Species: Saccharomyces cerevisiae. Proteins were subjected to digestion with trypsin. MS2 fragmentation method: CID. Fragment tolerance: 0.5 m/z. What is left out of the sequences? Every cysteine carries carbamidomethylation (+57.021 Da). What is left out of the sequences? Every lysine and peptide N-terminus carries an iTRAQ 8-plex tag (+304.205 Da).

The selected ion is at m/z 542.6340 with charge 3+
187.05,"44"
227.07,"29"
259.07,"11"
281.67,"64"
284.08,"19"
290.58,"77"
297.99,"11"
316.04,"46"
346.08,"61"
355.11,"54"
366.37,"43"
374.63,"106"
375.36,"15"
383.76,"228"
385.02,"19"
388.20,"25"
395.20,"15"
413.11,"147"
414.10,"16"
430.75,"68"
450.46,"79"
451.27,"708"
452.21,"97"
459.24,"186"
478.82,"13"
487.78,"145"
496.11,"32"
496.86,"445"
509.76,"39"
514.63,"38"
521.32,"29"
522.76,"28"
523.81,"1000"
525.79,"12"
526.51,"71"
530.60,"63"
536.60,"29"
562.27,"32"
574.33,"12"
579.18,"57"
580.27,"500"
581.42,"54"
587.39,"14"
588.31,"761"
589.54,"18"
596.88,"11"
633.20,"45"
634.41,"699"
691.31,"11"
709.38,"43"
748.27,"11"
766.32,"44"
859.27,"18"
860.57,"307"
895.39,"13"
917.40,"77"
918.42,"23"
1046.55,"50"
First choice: TDLPEGEEK (near certain, 99%)
PTMs: only the fixed ones
Elemental formula: C56[13C]14H116N16[15N]2O25
Error: +2.0 ppm
Explained intensity: 82%
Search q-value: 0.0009
Taxon: Saccharomyces cerevisiae
Order not fixed by the main ion series: T1-D2
Matched peaks:
b4++: 366.37
y4-H2O++: 374.63
y4++: 383.76
b5++: 430.75
y1: 451.27
y1 isotope: 452.21
b6++: 459.24
y6-H2O++: 487.78
y6++: 496.86
b2: 521.32
b7++: 523.81
y2-H2O: 562.27
y2: 580.27
y2 isotope: 581.42
b8++: 588.31
b3: 634.41
y3: 709.38
y4: 766.32
b5: 860.57
b6: 917.40
b6 isotope: 918.42
b7: 1046.55